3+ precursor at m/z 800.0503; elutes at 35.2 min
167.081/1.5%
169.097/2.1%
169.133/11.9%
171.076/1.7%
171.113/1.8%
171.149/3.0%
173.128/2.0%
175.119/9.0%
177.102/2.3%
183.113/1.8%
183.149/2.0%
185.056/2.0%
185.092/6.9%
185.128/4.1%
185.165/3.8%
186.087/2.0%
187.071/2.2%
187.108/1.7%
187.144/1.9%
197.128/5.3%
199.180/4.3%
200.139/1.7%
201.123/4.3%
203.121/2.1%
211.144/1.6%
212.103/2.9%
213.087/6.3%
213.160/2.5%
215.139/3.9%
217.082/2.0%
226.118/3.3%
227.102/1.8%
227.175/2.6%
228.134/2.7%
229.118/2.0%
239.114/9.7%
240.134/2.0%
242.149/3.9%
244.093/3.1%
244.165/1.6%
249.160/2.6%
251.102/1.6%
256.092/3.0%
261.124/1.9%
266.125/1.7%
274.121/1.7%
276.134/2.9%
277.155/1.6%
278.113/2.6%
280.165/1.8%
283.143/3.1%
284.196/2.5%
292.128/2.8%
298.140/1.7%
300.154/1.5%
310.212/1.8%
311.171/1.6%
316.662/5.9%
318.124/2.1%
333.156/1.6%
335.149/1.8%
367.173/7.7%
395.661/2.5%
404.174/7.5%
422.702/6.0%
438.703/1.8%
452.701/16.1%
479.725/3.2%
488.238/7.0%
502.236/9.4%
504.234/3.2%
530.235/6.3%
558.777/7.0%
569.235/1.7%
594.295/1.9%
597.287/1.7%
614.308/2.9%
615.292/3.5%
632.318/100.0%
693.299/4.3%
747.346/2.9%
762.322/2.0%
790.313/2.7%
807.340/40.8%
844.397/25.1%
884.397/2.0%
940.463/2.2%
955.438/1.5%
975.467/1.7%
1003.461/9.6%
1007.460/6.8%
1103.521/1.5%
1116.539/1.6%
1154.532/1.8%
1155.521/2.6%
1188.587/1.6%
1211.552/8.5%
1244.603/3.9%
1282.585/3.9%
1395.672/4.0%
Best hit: THQYYNPVLAGFYPDPSLC(+57.02)R, 99%
Formula: C110H156N28O31S | Precursor error: +3.3 ppm | Bonds covered: 16 of 19 | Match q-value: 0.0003 | Observed mass: 2397.129 Da | Stretches of unproven order: T1-H2, P16-L18
Labelled peaks:
* 632.32 = y5
* 807.34 = b6
* 844.40 = y7
* 452.70 = b7^2
* 169.13 = int(PV-CO)
* 239.11 = b2
* 1003.46 = b8
* 502.24 = b8^2
* 175.12 = y1
* 1211.55 = y10
* 367.17 = b3
* 404.17 = b6^2
* 558.78 = b9^2
* 185.09 = int(PS)
* 1007.46 = y8
* 530.24 = b4
* 213.09 = int(PD)
* 422.70 = y7^2
* 316.66 = y5^2
* 197.13 = int(PV)
* 693.30 = b5
* 201.12 = int(SL)
* 185.13 = int(LA)
* 1395.67 = y12
* 242.15 = int(LAG)
* 1282.59 = y11
* 1244.60 = b11
* 185.17 = int(VL-CO)
* 615.29 = y5-NH3
* 504.23 = y8^2
* 747.35 = y6
* 614.31 = y5-H2O
* 212.10 = int(NP)
* 276.13 = int(AGF)
* 292.13 = int(QY)
* 790.31 = b6-NH3
* 278.11 = int(YN)
* 395.66 = b6-NH3^2
* 213.16 = int(VL)
* 284.20 = int(VLA)
* 318.12 = y2-NH3
* 173.13 = int(SL-CO)
* 261.12 = int(YP)
* 594.30 = b10^2
* 1154.53 = y9
* 310.21 = int(PVL)
* 335.15 = y2
* 183.11 = int(SL-H2O)
* 569.24 = int(QYYN)
* 975.47 = a8
* 274.12 = int(LC(+57.02))
* 266.13 = int(HQ)
* 1116.54 = b9
* 311.17 = int(NPV)
* 167.08 = int(PS-H2O)

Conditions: Enzyme: trypsin. Fragmentation was carried out by HCD, with Q Exactive as the instrument.